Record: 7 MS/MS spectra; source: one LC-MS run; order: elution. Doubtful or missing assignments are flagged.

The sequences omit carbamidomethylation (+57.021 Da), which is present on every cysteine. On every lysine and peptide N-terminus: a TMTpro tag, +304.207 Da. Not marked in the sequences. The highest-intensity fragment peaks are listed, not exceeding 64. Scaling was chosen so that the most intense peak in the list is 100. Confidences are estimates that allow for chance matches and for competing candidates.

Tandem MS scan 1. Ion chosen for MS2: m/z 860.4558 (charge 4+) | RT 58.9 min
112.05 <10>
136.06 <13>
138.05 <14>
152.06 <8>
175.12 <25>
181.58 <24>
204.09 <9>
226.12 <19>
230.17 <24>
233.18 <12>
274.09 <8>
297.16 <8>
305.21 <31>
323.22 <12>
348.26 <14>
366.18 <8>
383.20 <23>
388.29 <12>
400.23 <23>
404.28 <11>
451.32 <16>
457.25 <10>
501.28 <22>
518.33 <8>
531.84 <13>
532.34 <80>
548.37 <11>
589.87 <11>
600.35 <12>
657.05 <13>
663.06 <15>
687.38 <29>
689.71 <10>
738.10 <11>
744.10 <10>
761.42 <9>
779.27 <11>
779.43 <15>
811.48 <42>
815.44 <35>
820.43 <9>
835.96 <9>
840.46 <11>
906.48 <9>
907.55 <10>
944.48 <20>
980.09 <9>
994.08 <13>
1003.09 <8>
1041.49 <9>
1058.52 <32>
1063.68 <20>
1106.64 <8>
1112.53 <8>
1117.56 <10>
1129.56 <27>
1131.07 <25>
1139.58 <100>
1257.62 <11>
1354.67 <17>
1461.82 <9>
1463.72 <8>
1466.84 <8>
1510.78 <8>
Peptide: VKSGT(ph)PPRQGSITSPQANEQSVTPQR
Probability correct: 75%
Competing matches: VKS(ph)GTPPRQGSITSPQANEQSVTPQR (confidence 15%); VKSGTPPRQGSITS(ph)PQANEQSVTPQR (confidence 5%)
Localization is not certain.
Source protein: Serine/arginine repetitive matrix protein 2 (SRRM2, Q9UQ35)
Position in protein: 844-869
Annotated peaks under the best match:
- y1, 175.12
- int. PQ, 226.12
- int. PQA, 297.16
- tag ion, 305.21
- y3-NH3, 383.20
- y3, 400.23
- b1, 404.28
- y4, 501.28
- b5-H3PO4++, 532.34
- y5, 600.35
- y6, 687.38
- y7, 815.44
- precursor-H3PO4++++, 835.96
- b10-NH3++, 840.46
- y8, 944.48
- b14-H3PO4++, 994.08
- y9-NH3, 1041.49
- y9, 1058.52
- b5-H3PO4, 1063.68
- b16-H3PO4++, 1106.64
- y10-NH3, 1112.53
- y10, 1129.56
- y21-NH3++, 1131.07
- y21++, 1139.58
- y11, 1257.62
- y12, 1354.67

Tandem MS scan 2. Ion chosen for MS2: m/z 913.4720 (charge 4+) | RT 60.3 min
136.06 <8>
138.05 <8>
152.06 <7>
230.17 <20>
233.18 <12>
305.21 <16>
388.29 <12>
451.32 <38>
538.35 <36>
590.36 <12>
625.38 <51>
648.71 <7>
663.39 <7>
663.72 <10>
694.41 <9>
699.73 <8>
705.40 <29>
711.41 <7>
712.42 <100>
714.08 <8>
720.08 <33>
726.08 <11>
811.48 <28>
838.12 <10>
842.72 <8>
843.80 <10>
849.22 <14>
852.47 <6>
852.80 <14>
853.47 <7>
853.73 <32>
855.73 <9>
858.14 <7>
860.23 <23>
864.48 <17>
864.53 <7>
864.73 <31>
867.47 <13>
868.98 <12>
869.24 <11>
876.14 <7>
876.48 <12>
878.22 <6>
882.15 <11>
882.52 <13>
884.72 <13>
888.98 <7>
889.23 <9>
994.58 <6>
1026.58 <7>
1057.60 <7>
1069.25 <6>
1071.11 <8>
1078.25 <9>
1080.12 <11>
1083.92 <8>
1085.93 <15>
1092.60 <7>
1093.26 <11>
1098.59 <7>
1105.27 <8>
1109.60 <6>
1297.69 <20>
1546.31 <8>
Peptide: ERPVQS(ph)LKTSRDTS(ph)PSSGSAVSSSK
Probability correct: 35%
Competing matches: ERPVQSLKT(ph)SRDTS(ph)PSSGSAVSSSK (confidence 20%); ERPVQSLKTS(ph)RDTS(ph)PSSGSAVSSSK (confidence 15%)
Localization is not certain.
Annotated peaks under the best match:
- tag ion, 305.21
- y1, 451.32
- y2, 538.35
- b2, 590.36
- y3, 625.38
- y4-H2O, 694.41
- y4, 712.42
- y5, 811.48
- y6, 882.52
- precursor-H3PO4++++, 888.98
- precursor-H3PO4++++ iso1, 889.23
- b12-H3PO4++, 994.58
- y8, 1026.58
- y11, 1297.69

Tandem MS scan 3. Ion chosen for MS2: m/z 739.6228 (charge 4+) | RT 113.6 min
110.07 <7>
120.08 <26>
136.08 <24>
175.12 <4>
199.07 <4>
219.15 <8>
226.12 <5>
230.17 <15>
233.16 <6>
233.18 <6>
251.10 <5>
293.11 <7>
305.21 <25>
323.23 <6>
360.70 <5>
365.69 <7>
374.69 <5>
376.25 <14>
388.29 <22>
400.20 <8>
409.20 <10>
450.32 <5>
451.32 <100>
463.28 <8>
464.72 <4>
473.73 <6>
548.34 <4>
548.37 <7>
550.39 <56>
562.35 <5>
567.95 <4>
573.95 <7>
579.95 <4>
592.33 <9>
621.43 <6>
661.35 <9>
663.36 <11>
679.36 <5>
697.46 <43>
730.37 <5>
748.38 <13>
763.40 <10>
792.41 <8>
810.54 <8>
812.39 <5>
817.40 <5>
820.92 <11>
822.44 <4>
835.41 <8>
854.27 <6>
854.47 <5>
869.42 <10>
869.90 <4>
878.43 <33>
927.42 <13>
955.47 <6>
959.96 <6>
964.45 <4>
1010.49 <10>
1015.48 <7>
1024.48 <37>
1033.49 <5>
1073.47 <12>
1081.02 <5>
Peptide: ASESS(ph)SEEKDDYEIFVK
Probability correct: 80%
Competing matches: ASES(ph)SSEEKDDYEIFVK (confidence 10%); ASESSS(ph)EEKDDYEIFVK (confidence 10%)
Localization is not certain.
Source protein: Protein SON (SON, P18583)
Position in protein: 1779-1795
Annotated peaks under the best match:
- F immonium, 120.08
- Y immonium, 136.08
- int. YE, 293.11
- tag ion, 305.21
- b1, 376.25
- y1, 451.32
- b2, 463.28
- int. KD, 548.34
- y2, 550.39
- int. EK, 562.35
- b3, 592.33
- b4-H2O, 661.35
- int. KDD, 663.36
- b4, 679.36
- y3, 697.46
- b5-H3PO4, 748.38
- b9-H3PO4++, 763.40
- int. EKDD, 792.41
- y4, 810.54
- b9++, 812.39
- b10-H3PO4++, 820.92
- b6-H3PO4, 835.41
- b10++, 869.90
- b11-H3PO4++, 878.43
- b11++, 927.42
- b12-H3PO4++, 959.96
- b7-H3PO4, 964.45
- b13-H3PO4++, 1024.48
- b13++, 1073.47
- b14-H3PO4++, 1081.02

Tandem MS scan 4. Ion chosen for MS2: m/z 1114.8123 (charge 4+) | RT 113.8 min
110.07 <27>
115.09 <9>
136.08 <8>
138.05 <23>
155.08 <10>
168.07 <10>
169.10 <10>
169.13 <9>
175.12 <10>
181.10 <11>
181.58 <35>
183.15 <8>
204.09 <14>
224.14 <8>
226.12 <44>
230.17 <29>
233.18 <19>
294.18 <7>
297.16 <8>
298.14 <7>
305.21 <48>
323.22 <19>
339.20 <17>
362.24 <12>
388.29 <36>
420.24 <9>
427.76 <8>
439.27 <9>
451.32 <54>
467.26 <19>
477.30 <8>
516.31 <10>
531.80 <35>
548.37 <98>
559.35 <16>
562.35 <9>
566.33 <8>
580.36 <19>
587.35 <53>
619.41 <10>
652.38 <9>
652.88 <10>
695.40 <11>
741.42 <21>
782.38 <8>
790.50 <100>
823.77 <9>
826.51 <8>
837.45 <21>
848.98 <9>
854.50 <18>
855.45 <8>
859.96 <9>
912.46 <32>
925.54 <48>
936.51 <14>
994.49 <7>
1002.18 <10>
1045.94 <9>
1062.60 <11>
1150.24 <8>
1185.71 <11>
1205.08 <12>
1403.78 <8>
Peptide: GPGAPGLAHLQESQAGS(ph)DT(ph)DVEEGKAPQAVPLEK
Probability correct: 55%
Competing matches: GPGAPGLAHLQES(ph)QAGS(ph)DTDVEEGKAPQAVPLEK (confidence 20%); GPGAPGLAHLQES(ph)QAGSDT(ph)DVEEGKAPQAVPLEK (confidence 15%)
Localization is not certain.
Source protein: Mediator of DNA damage checkpoint protein 1 (MDC1, Q14676)
Position in protein: 360-393
Annotated peaks under the best match:
- H immonium, 110.07
- int. PGA, 226.12
- int. APQ, 297.16
- tag ion, 305.21
- int. APGL, 339.20
- b1, 362.24
- y1, 451.32
- b3, 516.31
- b9++, 531.80
- a4, 559.35
- y2-H2O, 562.35
- y2, 580.36
- b4, 587.35
- b11++, 652.38
- b11++ iso1, 652.88
- b6, 741.42
- y4, 790.50
- a7, 826.51
- b7, 854.50
- b15++, 859.96
- b8, 925.54
- b9, 1062.60
- y8, 1185.71

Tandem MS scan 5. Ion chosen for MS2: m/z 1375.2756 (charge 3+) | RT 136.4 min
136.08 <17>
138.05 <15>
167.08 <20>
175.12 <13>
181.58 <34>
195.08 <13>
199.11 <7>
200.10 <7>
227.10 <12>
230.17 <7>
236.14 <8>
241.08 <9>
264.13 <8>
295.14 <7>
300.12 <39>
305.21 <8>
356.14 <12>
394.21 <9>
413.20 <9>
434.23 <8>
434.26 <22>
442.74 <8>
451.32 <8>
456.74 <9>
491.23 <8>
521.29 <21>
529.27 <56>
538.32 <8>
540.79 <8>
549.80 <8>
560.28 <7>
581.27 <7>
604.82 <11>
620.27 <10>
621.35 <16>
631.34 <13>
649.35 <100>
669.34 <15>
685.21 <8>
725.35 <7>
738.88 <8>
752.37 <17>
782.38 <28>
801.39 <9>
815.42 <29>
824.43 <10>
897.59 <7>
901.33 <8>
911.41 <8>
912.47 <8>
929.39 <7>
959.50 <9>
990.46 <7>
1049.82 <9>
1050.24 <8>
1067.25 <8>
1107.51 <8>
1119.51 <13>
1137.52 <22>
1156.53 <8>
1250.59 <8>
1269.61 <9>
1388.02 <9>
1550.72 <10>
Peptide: ESQPS(ph)PPAQEAGYSTLAQSYPSDLPEEPSS(ph)PQER
Probability correct: 75%
Competing matches: ESQPS(ph)PPAQEAGYSTLAQSYPSDLPEEPS(ph)SPQER (confidence 15%)
Localization is not certain.
Source protein: Microtubule-associated protein 2 (MAP2, P11137)
Position in protein: 625-658
Annotated peaks under the best match:
- Y immonium, 136.08
- y1, 175.12
- int. PE-CO, 199.11
- int. AQ, 200.10
- int. PE, 227.10
- int. PSD, 300.12
- tag ion, 305.21
- int. PEE, 356.14
- int. PPAQ, 394.21
- int. PSDL, 413.20
- b1, 434.26
- b2, 521.29
- y4, 529.27
- a3, 621.35
- b3-H2O, 631.34
- b3, 649.35
- y7-H3PO4, 782.38
- b5-H3PO4, 815.42
- y8-H3PO4, 911.41
- b6-H3PO4, 912.47
- b7, 1107.51
- y10-H3PO4, 1137.52
- y11-H3PO4, 1250.59

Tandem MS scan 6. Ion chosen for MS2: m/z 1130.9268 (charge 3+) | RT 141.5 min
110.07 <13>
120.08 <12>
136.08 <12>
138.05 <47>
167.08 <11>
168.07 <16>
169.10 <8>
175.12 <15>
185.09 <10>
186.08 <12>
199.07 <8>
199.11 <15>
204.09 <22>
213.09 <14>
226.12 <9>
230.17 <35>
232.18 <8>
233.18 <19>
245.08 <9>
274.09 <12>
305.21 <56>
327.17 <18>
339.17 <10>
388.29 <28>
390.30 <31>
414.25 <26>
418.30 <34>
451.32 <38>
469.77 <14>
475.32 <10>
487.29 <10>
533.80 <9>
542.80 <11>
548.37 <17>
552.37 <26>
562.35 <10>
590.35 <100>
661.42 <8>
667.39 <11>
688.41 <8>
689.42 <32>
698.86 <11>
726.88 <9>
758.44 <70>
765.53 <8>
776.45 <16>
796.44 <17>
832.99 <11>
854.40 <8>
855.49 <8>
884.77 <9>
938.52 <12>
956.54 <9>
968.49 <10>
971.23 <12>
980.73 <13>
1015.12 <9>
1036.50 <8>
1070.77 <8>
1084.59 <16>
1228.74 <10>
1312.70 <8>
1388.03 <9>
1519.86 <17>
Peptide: LGDVSPT(ph)QIDVSQFGSFKEDTK
Probability correct: 55%
Competing matches: LGDVS(ph)PTQIDVSQFGSFKEDTK (confidence 45%)
Localization is not certain.
Source protein: Microtubule-associated protein 1B (MAP1B, P46821)
Position in protein: 1497-1518
Annotated peaks under the best match:
- F immonium, 120.08
- int. SP-H2O, 167.08
- int. SP, 185.09
- int. ED, 245.08
- tag ion, 305.21
- a1, 390.30
- b1, 418.30
- y1, 451.32
- b2, 475.32
- y2, 552.37
- a3, 562.35
- b3, 590.35
- a4, 661.42
- y3, 667.39
- y6++, 688.41
- b4, 689.42
- b5-H2O, 758.44
- b5, 776.45
- y4, 796.44
- b6-H2O, 855.49
- b7-H3PO4, 956.54
- b7-H2O, 1036.50
- b8-H3PO4, 1084.59
- y5, 1228.74
- b10-H3PO4, 1312.70
- y8, 1519.86

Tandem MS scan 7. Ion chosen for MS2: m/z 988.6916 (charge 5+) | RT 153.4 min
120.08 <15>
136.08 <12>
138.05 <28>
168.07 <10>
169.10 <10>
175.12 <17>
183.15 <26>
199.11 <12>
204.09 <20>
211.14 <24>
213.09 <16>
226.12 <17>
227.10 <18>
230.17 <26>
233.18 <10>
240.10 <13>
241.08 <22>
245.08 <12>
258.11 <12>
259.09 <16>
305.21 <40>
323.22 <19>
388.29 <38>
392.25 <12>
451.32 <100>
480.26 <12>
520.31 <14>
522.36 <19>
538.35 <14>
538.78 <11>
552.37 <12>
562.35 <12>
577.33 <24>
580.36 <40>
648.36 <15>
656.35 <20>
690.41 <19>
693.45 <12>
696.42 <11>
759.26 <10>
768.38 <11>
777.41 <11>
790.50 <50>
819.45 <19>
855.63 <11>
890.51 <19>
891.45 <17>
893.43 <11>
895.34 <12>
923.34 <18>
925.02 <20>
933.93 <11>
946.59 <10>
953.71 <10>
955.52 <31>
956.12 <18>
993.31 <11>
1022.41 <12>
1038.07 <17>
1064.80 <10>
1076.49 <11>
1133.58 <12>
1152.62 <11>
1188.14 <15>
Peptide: SAGQENLETLKS(ph)PETQAPLWT(ph)PEEINQGAM(ox)NPLEK
Probability correct: 85%
Calculated mass: 4938.4221 Da
Precursor error: -0.1 ppm
Intensity explained: 36%
Source protein: Nestin (NES, P48681)
Position in protein: 831-865
Annotated peaks:
- tag ion, 305.21
- b1, 392.25
- y1, 451.32
- b3, 520.31
- y2-H2O, 562.35
- y2, 580.36
- b4, 648.36
- y3, 693.45
- b5, 777.41
- y4, 790.50
- b11++, 890.51
- b6, 891.45
- b12-H3PO4++, 925.02
- b14-H3PO4++, 1038.07
- b8, 1133.58
- b16-H3PO4++, 1152.62
- b17-H3PO4++, 1188.14

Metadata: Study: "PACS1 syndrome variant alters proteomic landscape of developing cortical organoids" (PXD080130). Sample: Homo sapiens. The sample: material: cortical organoids. The digest was prepared with trypsin. Acquisition: HCD on Orbitrap Fusion Lumos.